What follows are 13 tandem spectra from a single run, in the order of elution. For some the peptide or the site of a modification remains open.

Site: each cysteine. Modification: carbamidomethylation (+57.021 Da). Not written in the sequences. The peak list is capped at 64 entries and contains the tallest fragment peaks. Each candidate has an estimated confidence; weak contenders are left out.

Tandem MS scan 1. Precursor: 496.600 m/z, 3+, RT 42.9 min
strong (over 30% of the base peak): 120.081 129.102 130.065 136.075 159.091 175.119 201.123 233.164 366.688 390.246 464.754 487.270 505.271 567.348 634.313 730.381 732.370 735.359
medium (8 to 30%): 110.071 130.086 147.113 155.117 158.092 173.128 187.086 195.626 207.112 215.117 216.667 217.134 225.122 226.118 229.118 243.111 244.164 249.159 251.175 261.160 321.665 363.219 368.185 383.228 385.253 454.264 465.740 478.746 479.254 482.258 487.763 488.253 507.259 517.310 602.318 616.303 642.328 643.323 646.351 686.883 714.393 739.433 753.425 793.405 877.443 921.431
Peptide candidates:
#1 (+26.02)-IKDIAWTEDSKR 0.85
#2 something else 0.15
Monoisotopic mass: 1486.7780 Da | Neutral mass: 1486.778 Da
Identified fragments: 158.092 [y1-NH3]; 159.091 [imm W]; 175.119 [y1]; 195.626 [y3^2+]; 251.175 [b2-NH3]; 368.185 [y6^2+]; 383.228 [b3]; 390.246 [y3]; 505.271 [y4]; 567.348 [b5]; 616.303 [y5-H2O]; 634.313 [y5]; 735.359 [y6]; 753.425 [b6]; 921.431 [y7]

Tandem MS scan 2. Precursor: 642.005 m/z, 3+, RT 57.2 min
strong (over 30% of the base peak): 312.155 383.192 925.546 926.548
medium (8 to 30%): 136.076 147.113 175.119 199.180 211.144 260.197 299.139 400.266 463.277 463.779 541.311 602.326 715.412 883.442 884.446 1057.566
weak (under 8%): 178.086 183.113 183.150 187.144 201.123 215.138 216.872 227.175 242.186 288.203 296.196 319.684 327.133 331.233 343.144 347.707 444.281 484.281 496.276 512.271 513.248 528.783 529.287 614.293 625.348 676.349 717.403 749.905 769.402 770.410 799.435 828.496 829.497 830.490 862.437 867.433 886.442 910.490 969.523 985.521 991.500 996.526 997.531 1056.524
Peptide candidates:
#1 YYVTIIDAP(+15.99)GHRDFIK 0.30
#2 YYVTIIDAPGH(+15.99)RDFIK 0.10
#3 something else 0.60
The site of the modification is ambiguous.
Neutral mass: 1922.993 Da
Identified fragments (top candidate): 136.076 [imm Y]; 147.113 [y1]; 242.186 [y2-H2O]; 260.197 [y2]; 299.139 [a2]; 327.133 [b2]; 528.783 [y9^2+]; 529.287 [y9^2+ isotope]; 749.905 [y13^2+]; 799.435 [y14^2+]; 985.521 [y8]

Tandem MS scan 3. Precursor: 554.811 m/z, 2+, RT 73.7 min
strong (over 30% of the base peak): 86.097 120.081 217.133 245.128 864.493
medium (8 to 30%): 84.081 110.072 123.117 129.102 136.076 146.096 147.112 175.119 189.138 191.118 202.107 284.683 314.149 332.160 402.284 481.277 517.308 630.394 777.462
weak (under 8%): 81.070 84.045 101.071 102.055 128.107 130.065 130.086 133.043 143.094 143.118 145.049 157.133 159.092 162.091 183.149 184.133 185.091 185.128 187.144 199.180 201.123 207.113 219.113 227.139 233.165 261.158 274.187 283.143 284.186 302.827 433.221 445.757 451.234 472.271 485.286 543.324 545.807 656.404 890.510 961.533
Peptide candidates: no confident match
Neutral mass: 1107.607 Da

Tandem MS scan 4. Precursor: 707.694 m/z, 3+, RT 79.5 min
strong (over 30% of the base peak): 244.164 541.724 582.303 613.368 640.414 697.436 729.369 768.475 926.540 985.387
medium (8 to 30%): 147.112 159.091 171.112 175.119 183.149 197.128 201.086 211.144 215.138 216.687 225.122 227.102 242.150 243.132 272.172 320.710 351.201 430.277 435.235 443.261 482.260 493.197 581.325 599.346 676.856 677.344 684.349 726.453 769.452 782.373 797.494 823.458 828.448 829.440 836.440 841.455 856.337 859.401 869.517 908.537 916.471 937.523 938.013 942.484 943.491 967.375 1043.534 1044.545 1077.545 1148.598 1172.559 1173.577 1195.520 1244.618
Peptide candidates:
#1 (+42.01)-ISMSHEEEPLGTAGPLALAR 0.75
#2 something else 0.25
Neutral mass: 2120.060 Da
Identified fragments: 171.112 [internal LG]; 175.119 [y1]; 183.149 [internal PL-CO]; 211.144 [internal PL]; 215.138 [a2]; 225.122 [b2-H2O]; 227.102 [internal EP]; 243.132 [b2]; 320.710 [y6^2+]; 430.277 [y4]; 493.197 [b8^2+]; 541.724 [b9^2+]; 640.414 [y6]; 697.436 [y7]; 768.475 [y8]; 856.337 [b7]; 869.517 [y9]; 908.537 [y10-H2O]; 926.540 [y10]; 967.375 [b8-H2O]; 985.387 [b8]; 1195.520 [b10]

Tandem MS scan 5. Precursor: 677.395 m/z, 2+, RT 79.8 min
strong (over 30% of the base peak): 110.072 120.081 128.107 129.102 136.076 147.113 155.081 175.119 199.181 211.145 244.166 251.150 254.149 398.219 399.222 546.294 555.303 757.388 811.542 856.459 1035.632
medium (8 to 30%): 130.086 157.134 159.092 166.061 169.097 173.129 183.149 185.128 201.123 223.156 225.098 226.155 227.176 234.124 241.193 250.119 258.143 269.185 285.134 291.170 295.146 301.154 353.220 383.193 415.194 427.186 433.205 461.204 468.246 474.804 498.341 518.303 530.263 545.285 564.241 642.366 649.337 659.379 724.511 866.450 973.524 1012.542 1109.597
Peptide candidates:
#1 (+42.01)-IYSHSLLPIIR 0.35
#2 something else 0.65
Neutral mass: 1352.775 Da
Identified fragments: 110.072 [imm H]; 128.107 [a1]; 136.076 [imm Y]; 175.119 [y1]; 291.170 [a2]; 301.154 [b2-H2O]; 474.804 [y8^2+]; 498.341 [y4]; 724.511 [y6]; 811.542 [y7]; 856.459 [b7]; 1035.632 [y9]

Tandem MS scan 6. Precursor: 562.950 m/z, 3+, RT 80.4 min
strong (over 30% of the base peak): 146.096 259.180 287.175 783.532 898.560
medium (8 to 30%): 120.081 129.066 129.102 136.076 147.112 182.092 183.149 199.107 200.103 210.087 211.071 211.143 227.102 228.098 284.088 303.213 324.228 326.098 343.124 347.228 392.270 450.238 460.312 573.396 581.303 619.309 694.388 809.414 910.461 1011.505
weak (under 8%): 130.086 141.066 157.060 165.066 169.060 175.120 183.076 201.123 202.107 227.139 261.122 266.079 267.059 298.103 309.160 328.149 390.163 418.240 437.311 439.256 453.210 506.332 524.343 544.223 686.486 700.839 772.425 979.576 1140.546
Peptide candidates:
#1 (+26.02)-IFYPETTDIYDRK 0.85
#2 something else 0.15
Monoisotopic mass: 1685.8301 Da | Neutral mass: 1685.828 Da
Identified fragments: 120.081 [imm F]; 129.102 [y1-H2O]; 130.086 [y1-NH3]; 136.076 [imm Y]; 147.112 [y1]; 259.180 [a2]; 287.175 [b2]; 303.213 [y2]; 328.149 [internal PET]; 390.163 [internal YPE]; 418.240 [y3]; 450.238 [b3]; 544.223 [internal PETTD]; 581.303 [y4]; 619.309 [y10^2+]; 694.388 [y5]; 700.839 [y11^2+]; 809.414 [y6]; 910.461 [y7]; 1011.505 [y8]; 1140.546 [y9]

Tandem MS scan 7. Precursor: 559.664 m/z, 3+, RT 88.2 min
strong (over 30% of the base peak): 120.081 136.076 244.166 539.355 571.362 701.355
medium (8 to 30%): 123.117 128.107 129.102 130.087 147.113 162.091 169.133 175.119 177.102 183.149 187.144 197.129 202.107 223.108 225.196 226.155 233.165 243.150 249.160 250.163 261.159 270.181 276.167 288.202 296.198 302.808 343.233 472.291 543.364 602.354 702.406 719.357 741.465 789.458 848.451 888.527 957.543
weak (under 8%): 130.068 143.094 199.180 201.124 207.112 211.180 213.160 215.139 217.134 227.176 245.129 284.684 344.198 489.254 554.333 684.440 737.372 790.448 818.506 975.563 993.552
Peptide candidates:
#1 (+26.02)-KGIFVIGFSYPVVPK 0.45
#2 something else 0.55
Neutral mass: 1675.970 Da
Identified fragments: 120.081 [imm F]; 129.102 [y1-H2O]; 130.087 [y1-NH3]; 136.076 [imm Y]; 147.113 [y1]; 169.133 [internal PV-CO]; 197.129 [internal PV]; 213.160 [internal VI]; 226.155 [y2-H2O]; 233.165 [internal IF-CO]; 244.166 [y2]; 261.159 [internal IF]; 270.181 [y5^2+]; 296.198 [internal PVV]; 343.233 [y3]; 472.291 [b4]; 539.355 [y5]; 543.364 [a5]; 554.333 [b5-NH3]; 571.362 [b5]; 684.440 [b6]; 741.465 [b7]; 789.458 [y7]; 888.527 [b8]; 957.543 [b9-H2O]; 975.563 [b9]; 993.552 [y9]

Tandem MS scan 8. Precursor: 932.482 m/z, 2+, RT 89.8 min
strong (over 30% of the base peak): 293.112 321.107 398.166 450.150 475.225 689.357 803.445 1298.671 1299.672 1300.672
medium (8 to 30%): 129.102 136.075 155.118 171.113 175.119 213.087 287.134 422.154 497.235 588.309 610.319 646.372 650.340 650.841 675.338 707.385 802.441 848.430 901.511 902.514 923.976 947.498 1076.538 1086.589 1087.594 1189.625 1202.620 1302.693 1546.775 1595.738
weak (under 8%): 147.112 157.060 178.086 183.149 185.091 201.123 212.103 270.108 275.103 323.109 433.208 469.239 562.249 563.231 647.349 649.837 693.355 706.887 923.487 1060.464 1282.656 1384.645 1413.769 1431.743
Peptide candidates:
#1 (+42.01)-KFDEILEVSDGIMVAR 0.65
#2 something else 0.35
Neutral mass: 1862.949 Da
Identified fragments: 171.113 [b1]; 175.119 [y1]; 433.208 [b3]; 562.249 [b4]; 646.372 [y6]; 675.338 [b5]; 848.430 [y8]; 923.976 [precursor-NH3^2+]; 947.498 [y9]; 1076.538 [y10]; 1189.625 [y11]; 1302.693 [y12]; 1431.743 [y13]; 1546.775 [y14]

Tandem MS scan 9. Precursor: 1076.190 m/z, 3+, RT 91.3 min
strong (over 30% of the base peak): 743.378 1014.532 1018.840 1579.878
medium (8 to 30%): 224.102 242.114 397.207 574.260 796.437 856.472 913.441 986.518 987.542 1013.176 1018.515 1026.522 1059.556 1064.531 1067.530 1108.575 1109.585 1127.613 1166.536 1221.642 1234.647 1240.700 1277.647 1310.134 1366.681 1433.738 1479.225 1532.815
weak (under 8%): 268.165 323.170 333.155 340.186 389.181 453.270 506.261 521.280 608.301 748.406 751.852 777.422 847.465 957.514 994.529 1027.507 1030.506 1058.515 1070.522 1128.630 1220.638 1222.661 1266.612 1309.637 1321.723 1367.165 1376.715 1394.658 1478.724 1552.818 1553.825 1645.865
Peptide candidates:
#1 GDPPQLSNSEEREFSPSFIN(+0.98)FVNLCLTK 0.90
Monoisotopic mass: 3225.5288 Da | Neutral mass: 3225.548 Da
Identified fragments: 242.114 [a3]; 521.280 [y4]; 608.301 [b6]; 748.406 [y6]; 777.422 [y13^2+]; 847.465 [y7]; 994.529 [y8]; 1018.840 [y26^3+]; 1070.522 [precursor-NH3^3+]; 1109.585 [y9]; 1222.661 [y10]; 1266.612 [y21^2+]; 1310.134 [y22^2+]; 1366.681 [y23^2+]; 1479.225 [y25^2+]; 1553.825 [y13]

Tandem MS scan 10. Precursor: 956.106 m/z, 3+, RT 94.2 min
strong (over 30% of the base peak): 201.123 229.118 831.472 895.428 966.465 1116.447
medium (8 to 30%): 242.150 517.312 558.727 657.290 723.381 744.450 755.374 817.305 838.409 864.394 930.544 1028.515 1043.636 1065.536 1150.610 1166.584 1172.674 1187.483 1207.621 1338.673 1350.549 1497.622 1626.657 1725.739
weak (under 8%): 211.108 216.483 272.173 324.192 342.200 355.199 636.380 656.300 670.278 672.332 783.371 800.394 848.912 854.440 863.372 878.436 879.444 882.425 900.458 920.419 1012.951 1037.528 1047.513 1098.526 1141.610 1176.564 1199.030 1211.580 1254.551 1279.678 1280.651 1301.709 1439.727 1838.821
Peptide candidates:
#1 EVIQSDGLWLVEFYAPW(+15.99)CGHCQR 0.65
#2 EVIQSDGLWLVEFYAP(+15.99)WCGHCQR 0.10
#3 something else 0.25
The site of the modification is ambiguous.
Neutral mass: 2865.296 Da
Identified fragments (top candidate): 201.123 [a2]; 211.108 [b2-H2O]; 229.118 [b2]; 242.150 [internal IQ]; 324.192 [b3-H2O]; 342.200 [b3]; 558.727 [y8^2+]; 657.290 [y5]; 672.332 [b6]; 863.372 [y13^2+]; 1012.951 [y15^2+]; 1028.515 [b9]; 1116.447 [y8]; 1141.610 [b10]; 1187.483 [y9]; 1199.030 [y19^2+]; 1254.551 [y20-NH3^2+]; 1350.549 [y10]; 1497.622 [y11]; 1626.657 [y12]; 1725.739 [y13]; 1838.821 [y14]

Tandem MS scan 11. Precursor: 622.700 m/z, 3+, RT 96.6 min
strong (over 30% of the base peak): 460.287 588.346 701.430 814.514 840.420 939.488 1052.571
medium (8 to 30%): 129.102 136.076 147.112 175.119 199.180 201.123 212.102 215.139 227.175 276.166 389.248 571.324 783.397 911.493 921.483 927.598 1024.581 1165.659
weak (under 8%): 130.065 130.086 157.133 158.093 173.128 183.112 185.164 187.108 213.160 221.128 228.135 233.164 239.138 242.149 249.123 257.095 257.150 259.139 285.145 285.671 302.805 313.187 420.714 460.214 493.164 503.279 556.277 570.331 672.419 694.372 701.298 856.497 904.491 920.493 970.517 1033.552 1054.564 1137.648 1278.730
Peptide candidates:
#1 (+42.01)-EIIRNDGVLLLQALTR 0.80
#2 something else 0.20
Neutral mass: 1865.078 Da
Identified fragments: 158.093 [y1-NH3]; 175.119 [y1]; 185.164 [internal VL-CO]; 199.180 [internal II-CO]; 213.160 [internal VL]; 215.139 [internal LT]; 227.175 [internal II]; 242.149 [internal LQ]; 257.150 [a2]; 259.139 [y2-NH3]; 276.166 [y2]; 285.145 [b2]; 285.671 [y5-H2O^2+]; 313.187 [internal LQA]; 389.248 [y3]; 420.714 [b7^2+]; 460.287 [y4]; 570.331 [y5-H2O]; 571.324 [y5-NH3]; 588.346 [y5]; 701.430 [y6]; 783.397 [b6]; 814.514 [y7]; 840.420 [b7]; 911.493 [a8]; 921.483 [b8-H2O]; 927.598 [y8]; 939.488 [b8]; 1024.581 [a9]; 1052.571 [b9]; 1165.659 [b10]; 1278.730 [b11]

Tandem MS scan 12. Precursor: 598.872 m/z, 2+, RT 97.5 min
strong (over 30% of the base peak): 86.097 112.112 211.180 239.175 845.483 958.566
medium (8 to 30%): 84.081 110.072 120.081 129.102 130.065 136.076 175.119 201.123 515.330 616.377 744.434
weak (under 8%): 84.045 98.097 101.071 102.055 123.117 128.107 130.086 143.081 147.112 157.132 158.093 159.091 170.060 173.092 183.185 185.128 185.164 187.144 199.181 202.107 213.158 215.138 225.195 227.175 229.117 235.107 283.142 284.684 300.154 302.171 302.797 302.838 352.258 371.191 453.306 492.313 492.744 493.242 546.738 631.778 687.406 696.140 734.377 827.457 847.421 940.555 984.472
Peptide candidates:
#1 (+26.02)-VLITGATGLLGR 0.80
#2 something else 0.20
Neutral mass: 1195.729 Da
Identified fragments: 86.097 [imm L/I]; 98.097 [a1]; 158.093 [y1-NH3]; 173.092 [internal AT]; 175.119 [y1]; 187.144 [internal IT-CO]; 199.181 [internal LI-CO]; 211.180 [a2]; 215.138 [internal IT]; 227.175 [internal LI]; 239.175 [b2]; 352.258 [b3]; 453.306 [b4]; 492.313 [b5-H2O]; 515.330 [y5]; 616.377 [y6]; 744.434 [y8]; 845.483 [y9]; 940.555 [y10-H2O]; 958.566 [y10]

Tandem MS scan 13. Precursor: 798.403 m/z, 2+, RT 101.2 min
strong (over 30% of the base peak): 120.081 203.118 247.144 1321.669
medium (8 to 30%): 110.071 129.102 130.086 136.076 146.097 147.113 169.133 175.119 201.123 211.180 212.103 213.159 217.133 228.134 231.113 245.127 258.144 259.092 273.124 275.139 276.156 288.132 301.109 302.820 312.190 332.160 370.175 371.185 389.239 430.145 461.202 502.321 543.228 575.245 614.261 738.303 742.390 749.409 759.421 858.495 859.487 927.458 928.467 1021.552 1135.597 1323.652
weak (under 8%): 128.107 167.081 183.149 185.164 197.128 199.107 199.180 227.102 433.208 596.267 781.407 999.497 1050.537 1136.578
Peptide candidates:
#1 (+26.02)-TFGENYVQELLEK 0.80
#2 something else 0.20
Neutral mass: 1594.791 Da
Identified fragments: 120.081 [imm F]; 129.102 [y1-H2O]; 130.086 [y1-NH3]; 136.076 [imm Y]; 147.113 [y1]; 228.134 [internal VQ]; 247.144 [a2]; 258.144 [y2-H2O]; 275.139 [b2]; 276.156 [y2]; 332.160 [b3]; 389.239 [y3]; 433.208 [a4]; 461.202 [b4]; 502.321 [y4]; 575.245 [b5]; 738.303 [b6]; 742.390 [y6-NH3]; 759.421 [y6]; 858.495 [y7]; 1021.552 [y8]; 1135.597 [y9]; 1321.669 [y11]

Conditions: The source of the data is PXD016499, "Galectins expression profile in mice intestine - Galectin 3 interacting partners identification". The sample analysed here came from Mus musculus. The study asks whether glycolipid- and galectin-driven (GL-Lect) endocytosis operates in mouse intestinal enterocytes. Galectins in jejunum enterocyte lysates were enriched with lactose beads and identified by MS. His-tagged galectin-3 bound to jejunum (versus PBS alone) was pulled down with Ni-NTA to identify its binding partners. Recorded for this sample: strain: C57BL/6; material: jejunum enterocytes. The protease here was trypsin. Fragmented by HCD.